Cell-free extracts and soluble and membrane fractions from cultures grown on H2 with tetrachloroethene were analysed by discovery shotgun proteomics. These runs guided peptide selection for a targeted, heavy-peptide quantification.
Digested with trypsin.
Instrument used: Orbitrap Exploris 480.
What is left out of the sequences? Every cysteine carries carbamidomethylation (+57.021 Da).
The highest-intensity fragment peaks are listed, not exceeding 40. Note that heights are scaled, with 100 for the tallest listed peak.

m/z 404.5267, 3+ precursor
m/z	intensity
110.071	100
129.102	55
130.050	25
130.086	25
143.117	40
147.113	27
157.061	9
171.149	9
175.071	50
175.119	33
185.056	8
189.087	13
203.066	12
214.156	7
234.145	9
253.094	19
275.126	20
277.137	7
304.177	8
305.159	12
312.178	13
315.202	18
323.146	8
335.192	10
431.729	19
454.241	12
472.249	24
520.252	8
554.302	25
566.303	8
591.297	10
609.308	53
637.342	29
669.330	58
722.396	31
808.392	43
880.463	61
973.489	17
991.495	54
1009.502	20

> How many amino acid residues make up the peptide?
Number of residues: 11.

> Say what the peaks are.
147.113 y_1 | 234.145 y_2 | 335.192 y_3 | 472.249 y_4 | 609.308 y_5 | 305.159 y_5++ | 722.396 y_6 | 880.463 y_8 | 1009.502 y_9 | 203.066 b_2 | 129.102 y_1-H2O | 130.086 y_1-NH3 | 454.241 y_4-H2O | 591.297 y_5-H2O | 431.729 y_8-H2O++ | 991.495 y_9-H2O | 185.056 b_2-H2O | 175.071 a_2 | 189.087 internal TS | 275.126 internal HH | 110.071 H immonium

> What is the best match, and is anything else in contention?
DSEGTIHHTSK (confidence 99%)

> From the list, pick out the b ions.
b2.